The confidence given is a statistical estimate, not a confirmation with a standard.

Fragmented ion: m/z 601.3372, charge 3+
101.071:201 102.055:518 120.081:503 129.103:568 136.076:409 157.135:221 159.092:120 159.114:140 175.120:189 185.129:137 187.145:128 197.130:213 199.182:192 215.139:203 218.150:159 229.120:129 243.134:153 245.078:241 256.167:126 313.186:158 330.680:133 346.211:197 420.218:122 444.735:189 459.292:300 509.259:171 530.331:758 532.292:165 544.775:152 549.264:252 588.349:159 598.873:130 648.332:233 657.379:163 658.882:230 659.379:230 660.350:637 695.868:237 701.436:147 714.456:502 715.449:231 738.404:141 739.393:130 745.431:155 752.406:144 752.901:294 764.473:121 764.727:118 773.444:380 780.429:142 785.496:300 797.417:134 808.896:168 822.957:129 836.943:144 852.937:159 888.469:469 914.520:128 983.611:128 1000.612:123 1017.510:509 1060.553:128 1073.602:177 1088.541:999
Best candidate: FRVEQLDEAIAALQAK, 0.99
Monoisotopic mass: 1800.9734 Da
Mass error: +9.1 ppm
Explained intensity: 57%
Bond coverage: 10 of 15
Marked peaks: 101.071 is immonium Q | 102.055 is immonium E | 120.081 is immonium F | 129.103 is y1-H2O | 157.135 is internal-AI-CO | 185.129 is internal-AI | 218.150 is y2 | 229.120 is internal-VE | 245.078 is internal-DE | 256.167 is internal-AIA | 330.680 is b5++ | 346.211 is y3 | 444.735 is b7++ | 459.292 is y4 | 509.259 is b8++ | 530.331 is y5 | 532.292 is b4 | 544.775 is b9++ | 660.350 is b5 | 714.456 is y7 | 773.444 is b6 | 785.496 is y8 | 888.469 is b7 | 1017.510 is b8 | 1060.553 is a9 | 1088.541 is b9

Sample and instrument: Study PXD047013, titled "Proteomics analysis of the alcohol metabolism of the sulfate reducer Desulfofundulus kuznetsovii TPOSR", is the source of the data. The specimen is from Desulfofundulus sp. TPOSR. Conditions of this sample: strain: TPOSR (DSM 110707); genome: GCF_011393055.1; material: cells; treatment: lactate (20 mM) as electron donor; time: mid-exponential phase. Digestion of the proteins employed trypsin. Measured on Orbitrap Exploris 480 (HCD).